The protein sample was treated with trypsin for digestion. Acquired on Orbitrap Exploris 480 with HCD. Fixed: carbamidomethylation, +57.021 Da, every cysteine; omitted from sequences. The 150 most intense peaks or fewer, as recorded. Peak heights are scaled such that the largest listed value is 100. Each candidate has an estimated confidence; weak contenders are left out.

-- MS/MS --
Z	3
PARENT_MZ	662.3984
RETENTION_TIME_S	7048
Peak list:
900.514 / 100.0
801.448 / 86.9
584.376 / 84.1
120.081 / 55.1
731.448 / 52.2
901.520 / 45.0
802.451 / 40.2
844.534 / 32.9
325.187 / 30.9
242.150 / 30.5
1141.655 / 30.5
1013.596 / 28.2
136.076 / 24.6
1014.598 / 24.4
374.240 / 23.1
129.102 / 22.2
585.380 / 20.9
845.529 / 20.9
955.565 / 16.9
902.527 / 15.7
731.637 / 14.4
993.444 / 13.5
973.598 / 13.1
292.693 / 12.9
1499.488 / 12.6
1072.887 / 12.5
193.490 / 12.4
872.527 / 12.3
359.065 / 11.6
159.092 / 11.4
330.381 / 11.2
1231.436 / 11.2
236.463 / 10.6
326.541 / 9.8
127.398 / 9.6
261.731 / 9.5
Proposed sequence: ISRTTLEVLQLFPINIK
Confidence: 0.90
Other contenders: none close
Precursor mass error: +0.6 ppm; Bond coverage: 7 of 16; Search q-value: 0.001; Precursor neutral mass: 1984.173 Da; Peptide ends: one end was not made by the enzyme
Assigned peaks: F immonium 120.081; y1-H2O 129.102; int LQ 242.150; y5 2+ 292.693; int PIN 325.187; y3 374.240; y5 584.376; y5 isotope 585.380; y6 731.448; b7 801.448; b7 isotope 802.451; y7 844.534; b8 900.514; b8 isotope 901.520; b8 2nd isotope 902.527; y8-NH3 955.565; b9 1013.596; b9 isotope 1014.598; b10 1141.655